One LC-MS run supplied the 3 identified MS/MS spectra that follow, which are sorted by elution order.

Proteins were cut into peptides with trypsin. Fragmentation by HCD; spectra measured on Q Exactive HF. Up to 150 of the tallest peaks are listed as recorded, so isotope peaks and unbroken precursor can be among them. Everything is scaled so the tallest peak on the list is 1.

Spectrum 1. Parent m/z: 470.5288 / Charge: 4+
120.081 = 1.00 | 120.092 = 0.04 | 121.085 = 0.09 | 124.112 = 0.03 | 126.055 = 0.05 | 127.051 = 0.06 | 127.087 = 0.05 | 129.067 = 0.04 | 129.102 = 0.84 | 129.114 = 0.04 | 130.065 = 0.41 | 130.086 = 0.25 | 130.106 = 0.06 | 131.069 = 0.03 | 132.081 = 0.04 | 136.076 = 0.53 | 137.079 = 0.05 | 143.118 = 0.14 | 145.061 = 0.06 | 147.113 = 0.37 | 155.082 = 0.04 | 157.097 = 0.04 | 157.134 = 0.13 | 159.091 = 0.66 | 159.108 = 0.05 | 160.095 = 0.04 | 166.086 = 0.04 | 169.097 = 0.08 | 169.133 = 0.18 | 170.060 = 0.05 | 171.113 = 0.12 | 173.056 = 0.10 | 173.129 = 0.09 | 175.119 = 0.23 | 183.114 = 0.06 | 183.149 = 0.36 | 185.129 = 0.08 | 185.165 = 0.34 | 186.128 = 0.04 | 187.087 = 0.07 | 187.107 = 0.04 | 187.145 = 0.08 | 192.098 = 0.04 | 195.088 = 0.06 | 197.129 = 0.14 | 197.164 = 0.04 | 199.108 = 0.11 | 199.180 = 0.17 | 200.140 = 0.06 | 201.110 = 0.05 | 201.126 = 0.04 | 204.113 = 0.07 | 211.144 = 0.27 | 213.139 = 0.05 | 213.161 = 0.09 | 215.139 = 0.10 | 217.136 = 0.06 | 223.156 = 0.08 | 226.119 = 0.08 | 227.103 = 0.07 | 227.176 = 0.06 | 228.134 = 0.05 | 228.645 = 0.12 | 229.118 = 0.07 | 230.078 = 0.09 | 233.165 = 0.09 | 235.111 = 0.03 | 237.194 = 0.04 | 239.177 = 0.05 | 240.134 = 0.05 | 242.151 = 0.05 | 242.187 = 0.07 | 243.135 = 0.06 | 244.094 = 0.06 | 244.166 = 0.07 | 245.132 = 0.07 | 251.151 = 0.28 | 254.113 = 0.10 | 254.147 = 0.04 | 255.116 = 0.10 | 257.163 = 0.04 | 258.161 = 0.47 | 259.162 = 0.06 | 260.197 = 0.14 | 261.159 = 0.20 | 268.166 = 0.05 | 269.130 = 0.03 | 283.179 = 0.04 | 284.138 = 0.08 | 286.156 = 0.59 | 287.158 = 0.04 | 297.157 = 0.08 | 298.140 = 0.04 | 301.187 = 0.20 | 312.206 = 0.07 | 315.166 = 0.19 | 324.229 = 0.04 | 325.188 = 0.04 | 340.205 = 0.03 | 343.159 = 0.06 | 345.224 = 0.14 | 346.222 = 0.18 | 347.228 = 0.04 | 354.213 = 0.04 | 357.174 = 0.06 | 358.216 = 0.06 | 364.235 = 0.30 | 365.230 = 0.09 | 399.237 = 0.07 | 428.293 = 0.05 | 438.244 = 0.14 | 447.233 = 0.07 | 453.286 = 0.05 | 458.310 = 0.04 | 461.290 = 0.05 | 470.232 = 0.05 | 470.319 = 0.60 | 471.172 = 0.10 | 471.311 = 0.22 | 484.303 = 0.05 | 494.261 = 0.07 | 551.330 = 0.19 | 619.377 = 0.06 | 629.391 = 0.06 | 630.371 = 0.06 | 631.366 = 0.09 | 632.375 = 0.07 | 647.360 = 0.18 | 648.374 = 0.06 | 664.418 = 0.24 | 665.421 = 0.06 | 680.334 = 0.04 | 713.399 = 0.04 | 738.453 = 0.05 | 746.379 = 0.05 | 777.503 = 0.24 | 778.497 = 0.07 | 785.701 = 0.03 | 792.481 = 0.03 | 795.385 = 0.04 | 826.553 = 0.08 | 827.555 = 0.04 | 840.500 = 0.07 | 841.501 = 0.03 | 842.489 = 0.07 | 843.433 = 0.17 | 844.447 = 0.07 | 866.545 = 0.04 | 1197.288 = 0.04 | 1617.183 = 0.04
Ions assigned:
y1-H2O+	129.10
immonium W	159.09
y1+	147.11
b3+	364.24
b2+	251.15
y1-NH3+	130.09
y6+	664.42
y7+	777.50
y3+	301.19
y5+	551.33
b3-H2O+	346.22
b5+	647.36
y4+	438.24
internal-GN[Deamidated]G	230.08
a2+	223.16
y2+	244.17
a5+	619.38
y6+ 13C	665.42
internal-IGN[Deamidated]G	343.16
b4+	461.29
b3-H2O+ 13C	347.23
internal-LIP	324.23
y3-H2O+	283.18
immonium W 13C	160.10
Proposed peptide: HLIPWIGN[Deamidated]GLLILHGPK
How sure: strong, 90%
Precursor error: -1.0 ppm | Share of listed intensity explained: 27%

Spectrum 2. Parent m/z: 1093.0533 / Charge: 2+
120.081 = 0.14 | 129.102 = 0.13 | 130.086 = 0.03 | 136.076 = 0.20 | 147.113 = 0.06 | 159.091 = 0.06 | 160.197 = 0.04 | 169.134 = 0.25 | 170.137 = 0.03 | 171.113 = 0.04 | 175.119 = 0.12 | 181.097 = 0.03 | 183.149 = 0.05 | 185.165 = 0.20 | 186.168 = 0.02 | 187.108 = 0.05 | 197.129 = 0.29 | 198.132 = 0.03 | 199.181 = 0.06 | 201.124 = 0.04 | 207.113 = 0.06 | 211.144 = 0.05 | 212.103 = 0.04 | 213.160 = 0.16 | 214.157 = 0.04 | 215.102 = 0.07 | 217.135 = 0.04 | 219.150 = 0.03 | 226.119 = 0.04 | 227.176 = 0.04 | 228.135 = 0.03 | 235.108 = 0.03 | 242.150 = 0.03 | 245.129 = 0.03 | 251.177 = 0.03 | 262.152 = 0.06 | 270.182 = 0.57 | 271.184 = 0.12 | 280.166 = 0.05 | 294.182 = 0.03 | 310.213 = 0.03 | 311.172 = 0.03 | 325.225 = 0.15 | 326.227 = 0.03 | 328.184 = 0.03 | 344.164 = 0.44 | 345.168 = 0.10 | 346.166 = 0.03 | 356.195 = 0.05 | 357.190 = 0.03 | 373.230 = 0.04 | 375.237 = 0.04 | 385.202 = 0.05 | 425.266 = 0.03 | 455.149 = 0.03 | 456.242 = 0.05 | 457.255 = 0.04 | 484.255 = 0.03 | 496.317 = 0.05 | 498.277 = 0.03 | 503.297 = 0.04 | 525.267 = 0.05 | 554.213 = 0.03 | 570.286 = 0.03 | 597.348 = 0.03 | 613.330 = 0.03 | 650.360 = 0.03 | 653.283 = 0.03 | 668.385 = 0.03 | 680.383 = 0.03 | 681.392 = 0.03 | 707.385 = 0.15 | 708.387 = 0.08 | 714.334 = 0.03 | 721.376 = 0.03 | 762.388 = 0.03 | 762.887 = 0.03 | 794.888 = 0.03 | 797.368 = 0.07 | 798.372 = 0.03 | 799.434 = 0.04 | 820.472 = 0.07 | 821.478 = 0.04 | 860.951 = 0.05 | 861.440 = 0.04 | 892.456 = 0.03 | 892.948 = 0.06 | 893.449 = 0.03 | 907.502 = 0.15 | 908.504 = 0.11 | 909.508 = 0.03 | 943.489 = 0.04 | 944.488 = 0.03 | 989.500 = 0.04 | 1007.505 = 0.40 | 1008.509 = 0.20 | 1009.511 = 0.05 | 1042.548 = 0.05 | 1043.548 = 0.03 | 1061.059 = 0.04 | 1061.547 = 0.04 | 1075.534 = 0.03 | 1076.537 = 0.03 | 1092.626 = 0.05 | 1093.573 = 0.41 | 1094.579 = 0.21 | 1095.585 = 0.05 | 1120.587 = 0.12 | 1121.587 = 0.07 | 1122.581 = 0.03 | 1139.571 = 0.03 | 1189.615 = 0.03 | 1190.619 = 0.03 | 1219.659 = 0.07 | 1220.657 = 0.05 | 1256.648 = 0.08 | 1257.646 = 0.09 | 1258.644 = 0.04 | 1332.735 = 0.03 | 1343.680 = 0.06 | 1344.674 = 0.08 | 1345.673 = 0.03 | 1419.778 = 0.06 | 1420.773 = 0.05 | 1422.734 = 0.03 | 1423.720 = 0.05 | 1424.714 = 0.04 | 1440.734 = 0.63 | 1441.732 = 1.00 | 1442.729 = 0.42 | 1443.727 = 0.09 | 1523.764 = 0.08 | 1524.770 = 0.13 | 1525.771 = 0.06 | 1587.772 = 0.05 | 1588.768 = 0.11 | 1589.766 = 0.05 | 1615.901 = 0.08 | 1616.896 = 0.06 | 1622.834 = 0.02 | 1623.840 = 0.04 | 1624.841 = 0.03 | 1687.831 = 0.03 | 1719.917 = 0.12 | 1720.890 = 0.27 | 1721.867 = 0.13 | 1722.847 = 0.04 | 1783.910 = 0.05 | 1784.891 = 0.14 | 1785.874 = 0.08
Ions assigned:
y12+ 13C	1441.73
y12+	1440.73
b3+	270.18
internal-PVM[Oxidation]	344.16
y12+ 13C2	1442.73
a2+	185.17
immonium Y	136.08
b2+	213.16
y8+	907.50
y6+	707.39
immonium F	120.08
y13-CH4SO+ 13C	1524.77
y1+	175.12
b3+ 13C	271.18
y8+ 13C	908.50
y13+ 13C	1588.77
internal-PVM[Oxidation] 13C	345.17
y10+ 13C	1257.65
y12+ 13C3	1443.73
y6+ 13C	708.39
y13-CH4SO+	1523.76
y11+ 13C	1344.67
y10+	1256.65
y7+	820.47
immonium W	159.09
y2+	262.15
y13-CH4SO+ 13C2	1525.77
y11+	1343.68
y13+ 13C2	1589.77
y12-NH3+	1423.72
y13+	1587.77
y15+	1783.91
y14-CH4SO+ 13C	1623.84
y7+ 13C	821.48
y4+	503.30
y3+	375.24
y12-NH3+ 13C	1424.71
y10+ 13C2	1258.64
y5+	650.36
y11+ 13C2	1345.67
y2-NH3+	245.13
y15++	892.46
b6+	597.35
y8+ 13C2	909.51
b7-CH4SO+	680.38
b7-CH4SO+ 13C	681.39
y12-H2O+	1422.73
b5+	498.28
y14-CH4SO+ 13C2	1624.84
a2+ 13C	186.17
y14-CH4SO+	1622.83
Proposed peptide: LVGMPVM[Oxidation]PSYWSLGFQLSR with an M+1 precursor
How sure: very strong, 99%
Share of listed intensity explained: 50%

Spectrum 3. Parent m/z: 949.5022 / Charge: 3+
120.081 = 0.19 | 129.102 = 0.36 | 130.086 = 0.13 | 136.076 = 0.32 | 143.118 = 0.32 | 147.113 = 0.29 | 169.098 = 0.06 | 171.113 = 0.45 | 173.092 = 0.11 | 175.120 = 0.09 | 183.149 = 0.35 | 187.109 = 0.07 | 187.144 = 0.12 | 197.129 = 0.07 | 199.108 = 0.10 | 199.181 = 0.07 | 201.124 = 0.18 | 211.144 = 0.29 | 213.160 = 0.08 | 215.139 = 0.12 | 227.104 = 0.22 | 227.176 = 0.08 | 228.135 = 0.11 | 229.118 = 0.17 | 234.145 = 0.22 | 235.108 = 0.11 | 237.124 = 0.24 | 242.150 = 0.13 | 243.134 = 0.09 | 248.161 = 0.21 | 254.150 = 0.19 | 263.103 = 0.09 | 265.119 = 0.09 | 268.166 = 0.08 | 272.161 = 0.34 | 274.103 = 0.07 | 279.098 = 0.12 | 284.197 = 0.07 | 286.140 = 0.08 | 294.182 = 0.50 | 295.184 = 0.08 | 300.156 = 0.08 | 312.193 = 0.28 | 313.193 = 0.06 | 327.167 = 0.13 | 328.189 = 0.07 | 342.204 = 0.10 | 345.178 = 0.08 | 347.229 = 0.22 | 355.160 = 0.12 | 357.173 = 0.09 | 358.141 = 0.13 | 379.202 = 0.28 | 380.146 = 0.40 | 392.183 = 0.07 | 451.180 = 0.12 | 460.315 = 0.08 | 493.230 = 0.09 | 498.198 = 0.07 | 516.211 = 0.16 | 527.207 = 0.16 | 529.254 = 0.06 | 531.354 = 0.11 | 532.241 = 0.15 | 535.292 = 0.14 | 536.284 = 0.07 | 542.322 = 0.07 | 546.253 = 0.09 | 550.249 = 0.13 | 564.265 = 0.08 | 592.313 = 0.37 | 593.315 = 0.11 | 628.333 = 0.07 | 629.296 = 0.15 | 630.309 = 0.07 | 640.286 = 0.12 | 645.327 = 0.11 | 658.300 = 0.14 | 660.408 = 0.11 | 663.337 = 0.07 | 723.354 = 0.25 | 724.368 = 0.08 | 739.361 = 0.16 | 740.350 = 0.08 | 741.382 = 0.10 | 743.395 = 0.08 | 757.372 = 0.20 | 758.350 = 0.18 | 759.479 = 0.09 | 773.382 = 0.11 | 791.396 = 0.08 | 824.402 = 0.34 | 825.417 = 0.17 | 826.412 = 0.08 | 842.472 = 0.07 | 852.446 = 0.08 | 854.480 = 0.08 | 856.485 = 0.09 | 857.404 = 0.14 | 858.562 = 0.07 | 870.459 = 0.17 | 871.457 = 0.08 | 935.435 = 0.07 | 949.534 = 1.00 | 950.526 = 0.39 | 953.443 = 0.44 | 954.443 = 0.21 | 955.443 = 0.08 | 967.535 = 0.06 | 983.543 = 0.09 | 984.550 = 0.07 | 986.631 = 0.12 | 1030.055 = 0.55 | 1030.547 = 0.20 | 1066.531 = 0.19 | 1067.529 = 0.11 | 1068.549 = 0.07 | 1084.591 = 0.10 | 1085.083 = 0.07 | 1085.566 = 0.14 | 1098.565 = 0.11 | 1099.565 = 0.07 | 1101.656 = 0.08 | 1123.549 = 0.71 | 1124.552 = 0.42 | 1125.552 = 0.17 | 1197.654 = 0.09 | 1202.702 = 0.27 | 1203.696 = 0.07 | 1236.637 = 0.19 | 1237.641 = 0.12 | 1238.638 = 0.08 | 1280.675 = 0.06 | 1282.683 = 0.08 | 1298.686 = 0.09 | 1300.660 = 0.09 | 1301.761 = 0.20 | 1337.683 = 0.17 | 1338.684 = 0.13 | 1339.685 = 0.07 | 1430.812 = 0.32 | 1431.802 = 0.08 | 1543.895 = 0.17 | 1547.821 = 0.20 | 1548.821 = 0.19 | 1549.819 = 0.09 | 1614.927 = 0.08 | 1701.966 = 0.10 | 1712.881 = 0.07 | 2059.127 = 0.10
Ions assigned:
y11+	1123.55
y9+	953.44
y11+ 13C	1124.55
y6+	592.31
y1-H2O+	129.10
internal-TLG	272.16
y8+	824.40
y1+	147.11
y3+	379.20
y7+	723.35
y2+	248.16
y9+ 13C	954.44
internal-TLG-H2O	254.15
y12+	1236.64
y10+	1066.53
y11+ 13C2	1125.55
y13+	1337.68
y5+	535.29
y13+ 13C	1338.68
y1-NH3+	130.09
y12+ 13C	1237.64
y6+ 13C	593.32
a2+	173.09
internal-AGV	228.14
y10+ 13C	1067.53
internal-LLD	342.20
b8+	741.38
internal-GIE	300.16
y9+ 13C2	955.44
b13+	1282.68
y12+ 13C2	1238.64
internal-GDI	286.14
internal-DIV	328.19
y9-H2O+	935.44
y13+ 13C2	1339.69
internal-LGI	284.20
Proposed peptide: EAGVGDIVLLDVTP[Oxidation]LTLGIETMGGVMTK with an M+1 precursor
How sure: strong, 90%
Share of listed intensity explained: 30%